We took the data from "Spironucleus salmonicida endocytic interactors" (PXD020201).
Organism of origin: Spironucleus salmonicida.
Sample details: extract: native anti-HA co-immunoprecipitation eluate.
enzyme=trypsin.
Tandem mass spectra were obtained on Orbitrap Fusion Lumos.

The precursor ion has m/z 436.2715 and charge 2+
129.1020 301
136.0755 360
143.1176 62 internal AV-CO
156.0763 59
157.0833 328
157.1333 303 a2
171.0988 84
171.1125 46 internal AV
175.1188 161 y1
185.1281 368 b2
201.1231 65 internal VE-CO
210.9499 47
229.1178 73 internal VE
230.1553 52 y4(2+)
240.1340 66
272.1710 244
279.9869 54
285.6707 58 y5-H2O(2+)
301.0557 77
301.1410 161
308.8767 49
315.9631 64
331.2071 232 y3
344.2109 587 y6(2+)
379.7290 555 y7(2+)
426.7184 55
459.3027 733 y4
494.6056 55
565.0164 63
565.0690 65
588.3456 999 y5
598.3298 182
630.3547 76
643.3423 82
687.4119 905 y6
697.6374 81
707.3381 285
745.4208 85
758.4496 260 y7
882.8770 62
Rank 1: LAVEKGVR [high]
PTMs: none | Precursor mass error: -0.3 ppm | Bond coverage: 6 of 7 | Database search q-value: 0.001 | Protein match: Radial-spoke protein (SS50377_15690, V6LIL6) | Order not shown by the fragments: G6-V7